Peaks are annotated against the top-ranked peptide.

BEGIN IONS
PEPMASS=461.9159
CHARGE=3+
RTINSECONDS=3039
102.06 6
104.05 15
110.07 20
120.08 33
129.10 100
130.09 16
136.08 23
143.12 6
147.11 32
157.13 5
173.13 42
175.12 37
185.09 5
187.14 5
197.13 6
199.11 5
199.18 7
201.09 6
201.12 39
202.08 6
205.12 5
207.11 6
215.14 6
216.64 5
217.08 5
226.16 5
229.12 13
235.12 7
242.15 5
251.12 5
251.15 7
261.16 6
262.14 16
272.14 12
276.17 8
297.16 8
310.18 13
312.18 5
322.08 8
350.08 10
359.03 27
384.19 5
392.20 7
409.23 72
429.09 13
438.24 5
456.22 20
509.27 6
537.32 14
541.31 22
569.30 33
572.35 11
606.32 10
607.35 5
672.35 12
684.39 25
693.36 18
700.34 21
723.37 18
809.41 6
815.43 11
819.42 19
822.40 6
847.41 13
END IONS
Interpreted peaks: y1 = 175.12, y2 = 312.18, y3 = 409.23, y3^2 = 205.12, y4 = 537.32, y5 = 684.39, y6 = 815.43, b2 = 272.14, b4 = 456.22, b5 = 569.30, b6 = 700.34, b7 = 847.41, y3-17 = 392.20, a5 = 541.31, a6 = 672.35, a7 = 819.42, immonium M = 104.05, immonium H = 110.07, immonium F = 120.08
Best match: RDPSIMFKPHR
Estimated confidence: 0.99
Alternatives: n/a
Modified residues: none | Molecular formula: C61H98N20O15S | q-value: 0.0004 | Precursor neutral mass: 1382.726 Da | Order not shown by the fragments: R1-D2, P3-S4

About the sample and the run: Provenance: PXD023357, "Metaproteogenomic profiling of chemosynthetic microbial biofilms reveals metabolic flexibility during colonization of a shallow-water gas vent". Sample details: organism: microbial mat metagenome (Epsilon- and Gammaproteobacteria); material: filamentous microbial biofilm; setting: shallow-water marine gas vent, about 3 m depth; extract: total protein, Laemmli buffer and urea, in-gel trypsin digest; method: label-free nanoLC-MS/MS, C18, Q Exactive HF, data-dependent acquisition. Proteolytic enzyme: trypsin.